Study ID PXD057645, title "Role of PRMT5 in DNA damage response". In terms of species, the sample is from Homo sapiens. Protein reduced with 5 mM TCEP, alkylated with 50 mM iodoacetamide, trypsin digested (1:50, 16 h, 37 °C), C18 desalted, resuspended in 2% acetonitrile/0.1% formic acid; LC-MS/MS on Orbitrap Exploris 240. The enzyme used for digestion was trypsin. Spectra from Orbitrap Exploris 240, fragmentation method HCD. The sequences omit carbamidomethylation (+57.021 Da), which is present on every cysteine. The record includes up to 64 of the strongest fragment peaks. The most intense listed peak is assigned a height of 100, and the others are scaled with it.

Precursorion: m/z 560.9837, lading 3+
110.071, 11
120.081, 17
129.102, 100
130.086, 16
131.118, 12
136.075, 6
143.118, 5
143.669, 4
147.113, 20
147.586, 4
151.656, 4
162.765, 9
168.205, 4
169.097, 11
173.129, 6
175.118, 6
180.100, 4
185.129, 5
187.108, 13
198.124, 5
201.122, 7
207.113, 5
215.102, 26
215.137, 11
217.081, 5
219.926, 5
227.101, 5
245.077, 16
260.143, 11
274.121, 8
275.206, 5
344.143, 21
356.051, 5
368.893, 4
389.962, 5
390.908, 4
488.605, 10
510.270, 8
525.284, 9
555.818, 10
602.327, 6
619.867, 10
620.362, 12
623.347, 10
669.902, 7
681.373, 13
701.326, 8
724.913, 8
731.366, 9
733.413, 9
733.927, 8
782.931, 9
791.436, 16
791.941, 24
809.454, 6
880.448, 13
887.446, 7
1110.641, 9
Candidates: {"VDEVKSTIKFQMKK": "99%"}
Chemical formula: C75H129N19O22S | Monoisotopic mass: 1679.9280 Da | Matched intensity: 52% | Source protein: Large ribosomal subunit protein uL1 (RPL10A, P62906) | Precursor neutral mass: 1679.929 Da | Stretches of unproven order: S6-K9, F10-M12
Fragment matches: 129.102 = y(1)-H2O | 215.102 = b(2) | 791.941 = y(13)++ iso1 | 344.143 = b(3) | 147.113 = y(1) | 120.081 = imm(F) | 791.436 = y(13)++ | 130.086 = y(1)-NH3 | 187.108 = a(2) | 681.373 = y(5) | 619.867 = y(10)++ | 555.818 = y(9)++ | 782.931 = y(13)-NH3++ | 1110.641 = y(9) | 724.913 = y(12)-H2O++ | 733.927 = y(12)++ | 275.206 = y(2)